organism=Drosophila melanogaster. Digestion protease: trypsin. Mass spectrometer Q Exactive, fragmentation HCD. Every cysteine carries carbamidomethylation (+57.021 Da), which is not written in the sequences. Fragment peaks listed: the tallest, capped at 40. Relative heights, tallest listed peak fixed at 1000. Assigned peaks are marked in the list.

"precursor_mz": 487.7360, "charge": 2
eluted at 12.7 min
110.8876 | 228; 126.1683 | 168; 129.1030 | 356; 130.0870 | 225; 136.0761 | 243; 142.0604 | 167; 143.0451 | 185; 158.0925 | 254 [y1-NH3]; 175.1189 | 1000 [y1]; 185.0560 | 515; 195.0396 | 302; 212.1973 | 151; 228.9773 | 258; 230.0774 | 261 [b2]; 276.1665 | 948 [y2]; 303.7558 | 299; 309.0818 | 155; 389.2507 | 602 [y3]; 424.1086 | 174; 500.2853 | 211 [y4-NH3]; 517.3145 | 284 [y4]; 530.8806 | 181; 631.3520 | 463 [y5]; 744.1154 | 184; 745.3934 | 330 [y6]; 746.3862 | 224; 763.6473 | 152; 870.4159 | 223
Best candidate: DNNNQLTR, probability 99%
Calculated monoisotopic mass: 973.4577 Da | Precursor mass error: -0.3 ppm | Share of listed intensity explained: 50% | Backbone bonds with an ion: 6 of 7 | Protein's organism: Drosophila melanogaster | Measured neutral mass: 973.457 Da | Order not shown by the fragments: D1-N2